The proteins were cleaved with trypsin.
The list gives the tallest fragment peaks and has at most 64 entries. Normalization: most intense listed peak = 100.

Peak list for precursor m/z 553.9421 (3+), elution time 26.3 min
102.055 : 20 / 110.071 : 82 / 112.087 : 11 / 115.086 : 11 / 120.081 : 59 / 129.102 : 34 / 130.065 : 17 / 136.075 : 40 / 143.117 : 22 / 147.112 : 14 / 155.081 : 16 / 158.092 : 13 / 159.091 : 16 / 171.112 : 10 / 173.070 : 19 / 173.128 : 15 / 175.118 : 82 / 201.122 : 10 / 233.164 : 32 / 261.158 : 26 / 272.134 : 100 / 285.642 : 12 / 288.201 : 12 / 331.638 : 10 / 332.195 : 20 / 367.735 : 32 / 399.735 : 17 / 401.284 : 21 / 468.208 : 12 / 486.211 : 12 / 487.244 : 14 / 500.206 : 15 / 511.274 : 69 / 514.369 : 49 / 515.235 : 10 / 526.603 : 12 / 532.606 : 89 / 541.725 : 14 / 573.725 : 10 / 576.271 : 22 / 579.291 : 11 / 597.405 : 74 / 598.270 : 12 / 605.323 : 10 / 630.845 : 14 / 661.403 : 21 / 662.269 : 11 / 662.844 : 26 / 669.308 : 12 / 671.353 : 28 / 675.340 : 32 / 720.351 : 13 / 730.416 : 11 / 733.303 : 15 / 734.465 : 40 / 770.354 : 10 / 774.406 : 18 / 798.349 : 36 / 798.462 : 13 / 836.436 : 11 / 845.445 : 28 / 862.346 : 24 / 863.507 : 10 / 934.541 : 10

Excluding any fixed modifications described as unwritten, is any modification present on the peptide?
Yes. Reportable: oxidation on M5 and oxidation on M9.

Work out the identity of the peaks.
- E immonium, 102.055
- H immonium, 110.071
- R-NH3 immonium, 112.087
- y1-NH3, 158.092
- W immonium, 159.091
- y1, 175.118
- b2, 272.134
- y2, 288.201
- b5²⁺, 331.638
- y6-CH4SO²⁺, 367.735
- y6²⁺, 399.735
- y3, 401.284
- b8²⁺, 500.206
- y4, 514.369
- b4, 515.235
- parent-CH4SO³⁺, 532.606
- b9²⁺, 573.725
- y5-CH4SO, 597.405
- b5-CH4SO, 598.270
- y5, 661.403
- b5, 662.269
- b6-CH4SO, 669.308
- b6, 733.303
- y6-CH4SO, 734.465
- b7-CH4SO, 798.349
- y6, 798.462
- b7, 862.346
- y7-CH4SO, 863.507
- y8-CH4SO, 934.541

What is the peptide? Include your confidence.
#1 RDGWM[+15.9949]AEHM[+15.9949]LILR - 0.99

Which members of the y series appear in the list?
y1, y2, y3, y4, y5 and y6.